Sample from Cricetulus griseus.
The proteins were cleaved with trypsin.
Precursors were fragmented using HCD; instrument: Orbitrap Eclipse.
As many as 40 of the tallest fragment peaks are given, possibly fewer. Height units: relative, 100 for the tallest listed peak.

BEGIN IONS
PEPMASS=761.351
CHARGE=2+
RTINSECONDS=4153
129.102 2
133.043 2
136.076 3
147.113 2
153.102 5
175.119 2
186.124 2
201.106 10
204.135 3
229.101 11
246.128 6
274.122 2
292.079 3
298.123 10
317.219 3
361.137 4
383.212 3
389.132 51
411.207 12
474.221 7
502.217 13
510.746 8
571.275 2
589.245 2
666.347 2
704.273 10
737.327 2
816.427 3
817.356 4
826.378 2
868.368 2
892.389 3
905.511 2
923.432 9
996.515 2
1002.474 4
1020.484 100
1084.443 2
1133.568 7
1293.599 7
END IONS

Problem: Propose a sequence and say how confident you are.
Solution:
  PMC(+57.02)IPPC(+57.02)YADLGK (secure, 99%)

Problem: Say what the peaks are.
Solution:
147.113	y1
204.135	y2
317.219	y3
666.347	y6
826.378	y7
923.432	y8
1020.484	y9
510.746	y9(2+)
1133.568	y10
1293.599	y11
229.101	b2
389.132	b3
502.217	b4
129.102	y1-18
186.124	y2-18
1002.474	y9-18
201.106	a2
361.137	a3
474.221	a4
246.128	int C(+57.02)I-28
274.122	int C(+57.02)I
292.079	int MC(+57.02)
589.245	int PPC(+57.02)YA
704.273	int PPC(+57.02)YAD
133.043	immonium C(cam)
136.076	immonium Y

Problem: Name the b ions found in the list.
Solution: b2, b3 and b4.

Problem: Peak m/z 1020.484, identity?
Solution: The peak at m/z 1020.484 is the ion y9, which here means the last 9 residues (PPCYADLGK), charge 1+.

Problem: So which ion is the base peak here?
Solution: The ion y9 gives the peak at m/z 1020.484; it corresponds to the last 9 residues (PPCYADLGK), charge 1+.